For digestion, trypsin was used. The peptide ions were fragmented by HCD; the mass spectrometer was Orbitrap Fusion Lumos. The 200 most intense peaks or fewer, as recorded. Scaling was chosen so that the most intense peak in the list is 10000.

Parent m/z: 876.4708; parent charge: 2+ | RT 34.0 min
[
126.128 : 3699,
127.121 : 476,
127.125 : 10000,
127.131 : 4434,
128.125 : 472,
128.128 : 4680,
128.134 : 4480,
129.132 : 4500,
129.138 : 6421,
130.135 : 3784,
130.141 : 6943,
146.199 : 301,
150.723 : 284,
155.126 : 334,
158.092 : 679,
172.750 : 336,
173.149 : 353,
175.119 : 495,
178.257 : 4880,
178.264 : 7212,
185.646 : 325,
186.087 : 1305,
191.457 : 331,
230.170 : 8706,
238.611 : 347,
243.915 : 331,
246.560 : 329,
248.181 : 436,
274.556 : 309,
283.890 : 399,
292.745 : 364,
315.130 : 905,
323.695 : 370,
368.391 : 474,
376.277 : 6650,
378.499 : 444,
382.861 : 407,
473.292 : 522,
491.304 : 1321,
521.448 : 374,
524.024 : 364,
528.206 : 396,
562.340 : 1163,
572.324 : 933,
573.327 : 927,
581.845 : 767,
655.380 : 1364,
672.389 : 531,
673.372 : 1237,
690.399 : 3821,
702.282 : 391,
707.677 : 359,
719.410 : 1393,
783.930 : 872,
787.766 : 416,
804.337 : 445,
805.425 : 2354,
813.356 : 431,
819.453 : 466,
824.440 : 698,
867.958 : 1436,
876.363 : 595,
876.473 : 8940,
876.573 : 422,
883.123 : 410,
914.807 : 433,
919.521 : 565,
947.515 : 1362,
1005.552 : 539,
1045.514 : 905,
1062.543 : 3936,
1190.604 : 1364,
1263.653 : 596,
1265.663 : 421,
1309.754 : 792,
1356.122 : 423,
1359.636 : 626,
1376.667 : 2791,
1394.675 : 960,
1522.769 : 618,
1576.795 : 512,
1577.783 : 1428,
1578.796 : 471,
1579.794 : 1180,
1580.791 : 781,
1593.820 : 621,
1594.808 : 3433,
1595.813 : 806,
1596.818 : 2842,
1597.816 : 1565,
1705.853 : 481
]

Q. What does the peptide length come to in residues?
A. 11 residues.

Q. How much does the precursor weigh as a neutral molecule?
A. (m/z − 1.00728) × 2 = 1750.927 Da.

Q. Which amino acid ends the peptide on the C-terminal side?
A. Lysine, K.

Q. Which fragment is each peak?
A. reporter ion at 127.13, parent²⁺ at 876.47, intact tag at 230.17, reporter ion at 130.14, y1 at 376.28, reporter ion at 129.14, reporter ion at 128.13, reporter ion at 129.13, reporter ion at 128.13, reporter ion at 127.13, b7 at 1062.54, y4 at 690.40, reporter ion at 130.14, reporter ion at 126.13, b10 at 1376.67, y5 at 805.43, parent-NH3²⁺ at 867.96, y8²⁺ at 719.41, y7²⁺ at 655.38, b8 at 1190.60, b6 at 947.52, y2 at 491.30, b2 at 186.09, y4-NH3 at 673.37, y3 at 562.34, b7-NH3 at 1045.51, b3 at 315.13, y9²⁺ at 783.93, y7 at 1309.75, y6²⁺ at 581.85, a2 at 158.09, b10-NH3 at 1359.64, a6 at 919.52, y4-H2O at 672.39, y2-H2O at 473.29, reporter ion at 127.12, reporter ion at 128.13, y10²⁺ at 819.45

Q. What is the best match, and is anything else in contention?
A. NAEQFK(tmt)DQADK(tmt)
Posterior probability: 99%

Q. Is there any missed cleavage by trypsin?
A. 1, namely after K6.

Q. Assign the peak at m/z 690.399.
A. The peak at m/z 690.399 is y4: the last 4 residues (QADK), charge 1+.

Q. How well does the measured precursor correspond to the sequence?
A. Referenced to the computed m/z of 876.4701, the error is +0.8 ppm.

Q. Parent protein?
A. Myosin-9 (H671_2g5970, A0A061IEH1), residues 1886 to 1896; number of other genes with the same peptide: 2.